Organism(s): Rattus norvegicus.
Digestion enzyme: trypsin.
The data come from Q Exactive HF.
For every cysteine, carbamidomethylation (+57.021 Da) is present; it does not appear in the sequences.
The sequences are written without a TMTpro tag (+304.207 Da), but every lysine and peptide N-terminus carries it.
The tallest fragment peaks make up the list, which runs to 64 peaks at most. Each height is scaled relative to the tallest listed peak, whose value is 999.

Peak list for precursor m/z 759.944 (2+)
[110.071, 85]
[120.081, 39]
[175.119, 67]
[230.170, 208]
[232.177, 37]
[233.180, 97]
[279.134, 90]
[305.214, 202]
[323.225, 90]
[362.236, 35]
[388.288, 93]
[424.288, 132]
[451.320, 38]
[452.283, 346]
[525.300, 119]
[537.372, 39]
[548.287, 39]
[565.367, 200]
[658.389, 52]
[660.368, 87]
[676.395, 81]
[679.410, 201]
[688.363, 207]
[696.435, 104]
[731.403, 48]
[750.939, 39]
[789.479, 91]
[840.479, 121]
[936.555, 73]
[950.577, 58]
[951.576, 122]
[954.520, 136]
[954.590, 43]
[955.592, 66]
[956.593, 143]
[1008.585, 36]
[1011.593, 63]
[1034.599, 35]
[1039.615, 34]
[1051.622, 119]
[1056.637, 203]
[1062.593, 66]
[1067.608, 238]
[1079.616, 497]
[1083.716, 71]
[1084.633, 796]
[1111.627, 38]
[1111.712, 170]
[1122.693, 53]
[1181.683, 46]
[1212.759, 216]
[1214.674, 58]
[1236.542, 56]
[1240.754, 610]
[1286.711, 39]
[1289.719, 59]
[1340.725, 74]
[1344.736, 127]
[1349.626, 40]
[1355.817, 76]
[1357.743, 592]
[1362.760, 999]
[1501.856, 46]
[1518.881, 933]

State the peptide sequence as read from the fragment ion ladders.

At charge 2+, a precursor m/z of 759.944 gives a neutral mass of 1517.873 Da.

From a start of water plus a proton (19.018), the y ions read from the C-terminal end:
y2 279.134: +260.116 = maybe L/I + M(+15.99), or P + Y; order not shown
y4 840.479: +561.345 = maybe E + K(+304.21); order not shown
y5 954.520: +114.041 = N
y6 1067.608: +113.088 = L/I
MH+ - last y ion: 451.27 = F with the terminal +304.21

b series (read from the N-terminus; start 1.007, a proton):
b1 452.283: +451.276 = F with the terminal +304.21
b2 565.367: +113.084 = L/I
b3 679.410: +114.043 = N
b4 1111.712: +432.302 = K(+304.21)
b5 1240.754: +129.042 = E
MH+ less water exceeds the last b ion by 260.12, corresponding to maybe L/I + M(+15.99), or P + Y; order not shown

Partial sequence: FLNKE(260.116 Da). I and L are not distinguished.

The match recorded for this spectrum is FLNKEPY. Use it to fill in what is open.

260.116: PY, 260.116 by calculation
Total: 1517.874 Da calculated, 1517.873 Da from the precursor.

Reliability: 98%
Ions assigned: imm(F) at 120.08; y(2) at 279.13; tag ion at 305.21; a(1) at 424.29; b(1) at 452.28; y(6)-18(2+) at 525.30; a(2) at 537.37; b(2) at 565.37; int(NKE-18) at 658.39; int(NKE) at 676.40; b(3) at 679.41; precursor-18(2+) at 750.94; int(LNKE) at 789.48; y(4) at 840.48; y(5) at 954.52; y(6) at 1067.61; a(4) at 1083.72; b(4) at 1111.71; a(5) at 1212.76; b(5) at 1240.75; precursor at 1518.88